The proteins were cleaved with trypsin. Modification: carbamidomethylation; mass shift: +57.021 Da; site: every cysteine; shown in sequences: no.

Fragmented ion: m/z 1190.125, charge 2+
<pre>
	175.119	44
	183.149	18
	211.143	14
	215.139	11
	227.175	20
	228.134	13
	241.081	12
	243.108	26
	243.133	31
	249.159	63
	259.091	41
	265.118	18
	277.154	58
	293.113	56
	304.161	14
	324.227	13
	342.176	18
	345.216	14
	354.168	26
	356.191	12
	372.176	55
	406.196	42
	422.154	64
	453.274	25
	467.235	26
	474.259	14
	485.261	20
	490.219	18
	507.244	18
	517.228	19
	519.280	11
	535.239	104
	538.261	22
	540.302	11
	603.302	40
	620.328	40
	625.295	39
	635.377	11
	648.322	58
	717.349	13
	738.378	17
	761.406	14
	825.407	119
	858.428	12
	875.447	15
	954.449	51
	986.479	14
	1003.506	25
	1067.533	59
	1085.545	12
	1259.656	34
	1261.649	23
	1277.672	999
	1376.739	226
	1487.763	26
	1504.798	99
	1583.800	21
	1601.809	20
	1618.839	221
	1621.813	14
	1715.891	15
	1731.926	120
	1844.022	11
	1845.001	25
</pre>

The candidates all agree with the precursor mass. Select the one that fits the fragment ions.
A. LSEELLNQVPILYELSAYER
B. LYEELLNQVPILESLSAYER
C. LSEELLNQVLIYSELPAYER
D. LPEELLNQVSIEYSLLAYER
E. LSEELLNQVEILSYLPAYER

Choice B (LYEELLNQVPILESLSAYER). Count the b and y ions that match: 5 for A, 21 for B, 3 for C, 4 for D and 3 for E.

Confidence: 99%
Ions assigned: y1 175.119, int(PI-CO) 183.149, int(PI) 211.143, int(EL-CO) 215.139, int(LL) 227.175, int(LN) 228.134, int(EE-H2O) 241.081, int(NQ) 243.108, int(EL) 243.133, a2 249.159, int(EE) 259.091, int(YE-CO) 265.118, b2 277.154, int(YE) 293.113, y2 304.161, int(PIL) 324.227, int(NQV) 342.176, int(EEL-H2O) 354.168, int(LNQ) 356.191, int(EEL) 372.176, b3 406.196, int(YEE) 422.154, int(EELL) 485.261, a4 507.244, b4-H2O 517.228, b4 535.239, y4 538.261, int(PILES) 540.302, a5 620.328, y5 625.295, b5 648.322, y6 738.378, b6 761.406, y7 825.407, b7-NH3 858.428, b7 875.447, y8 954.449, b8-NH3 986.479, b8 1003.506, y9 1067.533, b9-NH3 1085.545, y11-H2O 1259.656, y11 1277.672, y12 1376.739, y13-NH3 1487.763, y13 1504.798, y14-NH3 1601.809, y14 1618.839, y15 1731.926, y16 1845.001